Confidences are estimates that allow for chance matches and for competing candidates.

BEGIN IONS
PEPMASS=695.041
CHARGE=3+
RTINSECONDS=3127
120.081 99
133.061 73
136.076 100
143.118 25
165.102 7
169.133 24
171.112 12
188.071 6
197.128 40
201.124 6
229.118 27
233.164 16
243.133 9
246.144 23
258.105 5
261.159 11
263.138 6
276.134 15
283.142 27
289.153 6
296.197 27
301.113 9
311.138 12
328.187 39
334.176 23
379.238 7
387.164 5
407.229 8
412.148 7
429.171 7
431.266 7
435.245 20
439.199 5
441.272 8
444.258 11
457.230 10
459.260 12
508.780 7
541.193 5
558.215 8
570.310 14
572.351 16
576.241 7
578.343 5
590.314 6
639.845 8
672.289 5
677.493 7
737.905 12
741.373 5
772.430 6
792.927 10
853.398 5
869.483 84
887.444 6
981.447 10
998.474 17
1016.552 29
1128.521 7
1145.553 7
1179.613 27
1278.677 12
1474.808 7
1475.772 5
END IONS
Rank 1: GIYFQPVVYFPAEKPTAR - 65%; alternatively GLYFQPVVYFPAEKPTAR - 30%
These differ only by I and L, which have the same mass.
Neutral mass: 2082.101 Da
Peak assignments, assuming the first: 136.076 (imm(Y)) | 120.081 (imm(F)) | 869.483 (y8) | 197.128 (internal-PV) | 1016.552 (y9) | 1179.613 (y10) | 296.197 (internal-PVV) | 283.142 (internal-YF-CO) | 143.118 (a2) | 169.133 (internal-PV-CO) | 334.176 (b3) | 435.245 (y8^2+) | 572.351 (y5) | 276.134 (internal-FQ) | 1278.677 (y11) | 737.905 (y13^2+) | 311.138 (internal-YF) | 171.112 (b2) | 459.260 (internal-PVVY) | 444.258 (y4) | 792.927 (y14-H2O^2+) | 639.845 (y11^2+) | 508.780 (y9^2+) | 1474.808 (y13) | 165.102 (y3-H2O^2+) | 263.138 (internal-VY) | 590.314 (y10^2+) | 772.430 (y7) | 439.199 (internal-YFQ)

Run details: Peptides were produced with trypsin as the protease. Instrument used: Q Exactive. Fragmentation used: HCD.